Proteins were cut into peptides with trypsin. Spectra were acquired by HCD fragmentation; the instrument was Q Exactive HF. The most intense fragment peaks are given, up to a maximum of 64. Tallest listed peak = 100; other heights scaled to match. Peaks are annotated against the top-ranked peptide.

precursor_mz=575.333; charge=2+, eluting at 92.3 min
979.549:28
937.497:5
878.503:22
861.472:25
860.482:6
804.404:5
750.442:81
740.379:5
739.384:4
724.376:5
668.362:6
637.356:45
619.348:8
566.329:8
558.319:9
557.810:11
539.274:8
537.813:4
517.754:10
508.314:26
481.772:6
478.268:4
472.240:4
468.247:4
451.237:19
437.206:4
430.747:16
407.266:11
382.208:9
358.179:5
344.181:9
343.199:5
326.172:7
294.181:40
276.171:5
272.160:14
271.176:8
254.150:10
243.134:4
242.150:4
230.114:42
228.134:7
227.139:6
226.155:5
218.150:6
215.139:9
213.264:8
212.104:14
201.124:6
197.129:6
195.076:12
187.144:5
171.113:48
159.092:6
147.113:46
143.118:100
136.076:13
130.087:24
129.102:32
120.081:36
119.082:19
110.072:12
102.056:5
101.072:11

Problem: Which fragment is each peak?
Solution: 147.113 (y1), 294.181 (y2), 407.266 (y3), 508.314 (y4), 637.356 (y5), 750.442 (y6), 878.503 (y7), 979.549 (y8), 171.113 (b2), 272.160 (b3), 129.102 (y1-H2O), 130.087 (y1-NH3), 276.171 (y2-H2O), 619.348 (y5-H2O), 860.482 (y7-H2O), 861.472 (y7-NH3), 430.747 (y7-H2O^2+), 537.813 (y9-H2O^2+), 254.150 (b3-H2O), 382.208 (b4-H2O), 143.118 (a2), 566.329 (parent-H2O^2+), 187.144 (int LT-CO), 197.129 (int LT-H2O), 212.104 (int TQ-H2O), 215.139 (int LT), 230.114 (int TQ), 242.150 (int QI), 243.134 (int IE), 326.172 (int IET-H2O), 343.199 (int LTQ), 344.181 (int IET), 472.240 (int TQIE), 101.072 (imm Q), 102.056 (imm E), 120.081 (imm F)

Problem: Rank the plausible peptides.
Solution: GLTQIETLFK - 99%

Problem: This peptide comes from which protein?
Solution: Creatine kinase B-type (Ckb, Q04447), residues 256 to 265.

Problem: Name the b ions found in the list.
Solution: b2 and b3.

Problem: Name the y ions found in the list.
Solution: y1, y2, y3, y4, y5, y6, y7 and y8.

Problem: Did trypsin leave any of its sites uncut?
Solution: Zero missed sites.